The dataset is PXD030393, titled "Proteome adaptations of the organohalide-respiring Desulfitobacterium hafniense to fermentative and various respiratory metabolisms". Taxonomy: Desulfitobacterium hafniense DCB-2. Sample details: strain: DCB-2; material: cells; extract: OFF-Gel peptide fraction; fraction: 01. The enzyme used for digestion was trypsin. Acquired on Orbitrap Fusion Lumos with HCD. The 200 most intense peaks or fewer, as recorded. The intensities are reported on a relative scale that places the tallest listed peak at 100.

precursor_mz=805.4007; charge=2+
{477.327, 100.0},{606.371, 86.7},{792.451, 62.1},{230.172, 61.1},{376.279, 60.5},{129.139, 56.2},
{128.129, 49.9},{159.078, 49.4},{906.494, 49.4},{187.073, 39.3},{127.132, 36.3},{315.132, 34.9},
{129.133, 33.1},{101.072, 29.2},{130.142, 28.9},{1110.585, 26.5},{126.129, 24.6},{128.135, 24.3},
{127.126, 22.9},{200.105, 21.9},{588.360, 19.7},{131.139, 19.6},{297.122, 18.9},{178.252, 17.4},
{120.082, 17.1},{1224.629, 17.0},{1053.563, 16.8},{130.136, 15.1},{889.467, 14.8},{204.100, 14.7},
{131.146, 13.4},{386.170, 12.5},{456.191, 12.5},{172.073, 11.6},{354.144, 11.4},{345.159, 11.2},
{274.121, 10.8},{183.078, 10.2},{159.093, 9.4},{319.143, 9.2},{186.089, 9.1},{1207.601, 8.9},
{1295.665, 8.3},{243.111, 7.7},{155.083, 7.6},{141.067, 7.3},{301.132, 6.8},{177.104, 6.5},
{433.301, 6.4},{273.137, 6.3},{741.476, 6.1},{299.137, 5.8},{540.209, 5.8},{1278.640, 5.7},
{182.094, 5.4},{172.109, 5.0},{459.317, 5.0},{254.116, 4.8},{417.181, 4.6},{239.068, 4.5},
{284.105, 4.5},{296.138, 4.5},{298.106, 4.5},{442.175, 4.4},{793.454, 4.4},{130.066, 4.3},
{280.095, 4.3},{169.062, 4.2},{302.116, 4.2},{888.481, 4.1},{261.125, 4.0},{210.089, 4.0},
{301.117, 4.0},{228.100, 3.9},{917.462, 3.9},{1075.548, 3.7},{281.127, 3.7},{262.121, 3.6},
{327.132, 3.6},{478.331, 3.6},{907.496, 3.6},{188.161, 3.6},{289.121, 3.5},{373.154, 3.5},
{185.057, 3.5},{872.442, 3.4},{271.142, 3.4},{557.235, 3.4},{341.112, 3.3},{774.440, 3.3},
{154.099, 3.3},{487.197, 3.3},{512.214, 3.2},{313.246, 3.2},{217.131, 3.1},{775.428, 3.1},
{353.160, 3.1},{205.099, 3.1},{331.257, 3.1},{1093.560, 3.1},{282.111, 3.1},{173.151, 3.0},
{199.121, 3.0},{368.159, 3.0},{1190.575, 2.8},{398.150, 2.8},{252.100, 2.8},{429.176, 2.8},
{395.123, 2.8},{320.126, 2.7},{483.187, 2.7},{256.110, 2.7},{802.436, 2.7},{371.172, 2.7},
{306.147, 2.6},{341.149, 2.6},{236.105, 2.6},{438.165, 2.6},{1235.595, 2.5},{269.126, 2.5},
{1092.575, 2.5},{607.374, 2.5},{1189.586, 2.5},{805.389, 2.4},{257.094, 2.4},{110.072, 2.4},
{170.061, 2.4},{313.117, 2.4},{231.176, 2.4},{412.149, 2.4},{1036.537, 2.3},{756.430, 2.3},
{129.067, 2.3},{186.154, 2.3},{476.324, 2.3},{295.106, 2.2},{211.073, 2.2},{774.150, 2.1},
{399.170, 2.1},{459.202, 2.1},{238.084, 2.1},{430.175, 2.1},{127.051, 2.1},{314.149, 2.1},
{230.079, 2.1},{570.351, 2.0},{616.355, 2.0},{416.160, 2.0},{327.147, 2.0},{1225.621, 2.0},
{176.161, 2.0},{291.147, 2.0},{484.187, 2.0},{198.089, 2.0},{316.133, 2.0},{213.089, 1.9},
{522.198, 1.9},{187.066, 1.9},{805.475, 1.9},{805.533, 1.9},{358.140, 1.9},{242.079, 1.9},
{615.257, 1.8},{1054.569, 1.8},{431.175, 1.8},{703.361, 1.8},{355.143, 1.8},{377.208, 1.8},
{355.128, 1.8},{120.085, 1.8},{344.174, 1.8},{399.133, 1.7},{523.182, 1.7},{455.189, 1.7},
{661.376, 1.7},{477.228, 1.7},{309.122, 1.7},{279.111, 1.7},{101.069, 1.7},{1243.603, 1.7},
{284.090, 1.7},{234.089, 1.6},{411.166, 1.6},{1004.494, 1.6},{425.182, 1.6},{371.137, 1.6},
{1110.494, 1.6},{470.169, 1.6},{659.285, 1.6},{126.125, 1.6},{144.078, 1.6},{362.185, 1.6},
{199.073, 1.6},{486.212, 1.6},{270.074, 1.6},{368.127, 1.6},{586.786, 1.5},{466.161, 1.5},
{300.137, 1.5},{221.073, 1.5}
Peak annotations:
y2: 477.33
y3: 606.37
y4: 792.45
tag ion: 230.17
y1: 376.28
reporter: 129.14
reporter: 128.13
a2: 159.08
y5: 906.49
b2: 187.07
reporter: 127.13
b3: 315.13
reporter: 129.13
Q immonium: 101.07
reporter: 130.14
y7: 1110.59
reporter: 126.13
reporter: 128.14
reporter: 127.13
int(AQ): 200.11
y3-18: 588.36
reporter: 131.14
b3-18: 297.12
F immonium: 120.08
y8: 1224.63
y6: 1053.56
reporter: 130.14
y5-17: 889.47
reporter: 131.15
b4: 386.17
int(NG): 172.07
W immonium: 159.09
int(NGF): 319.14
int(AN): 186.09
y8-17: 1207.60
y9: 1295.67
int(ANG): 243.11
int(NW): 301.13
int(GF-28): 177.10
int(NW-28): 273.14
b6-17: 540.21
y9-17: 1278.64
int(AQ-28): 172.11
y2-18: 459.32
int(WET): 417.18
b3-17: 298.11
y4 13C: 793.45
b2-18: 169.06
y5-18: 888.48
int(FN): 262.12
y2 13C: 478.33
y5 13C: 907.50
int(AQA): 271.14
b6: 557.24
y4-18: 774.44
y4-17: 775.43
int(GF): 205.10
y7-17: 1093.56
b4-18: 368.16
b5-17: 483.19
int(QANG): 371.17
y7-18: 1092.58
y3 13C: 607.37
tag ion 13C: 231.18
y6-17: 1036.54
int(WET-18): 399.17
int(NWE): 430.18
int(QAN): 314.15
int(WE): 316.13
y6 13C: 1054.57
y10-18^2+: 703.36
reporter: 126.13
int(NG-28): 144.08
Putative peptide: DAQANGFNWETK(tmt) [99%]
Monoisotopic mass: 1608.7735 Da
Share of listed intensity explained: 75%
Bonds covered: 10 of 11
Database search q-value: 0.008
Taxon: Desulfitobacterium hafniense
Stretches of unproven order: D1-A2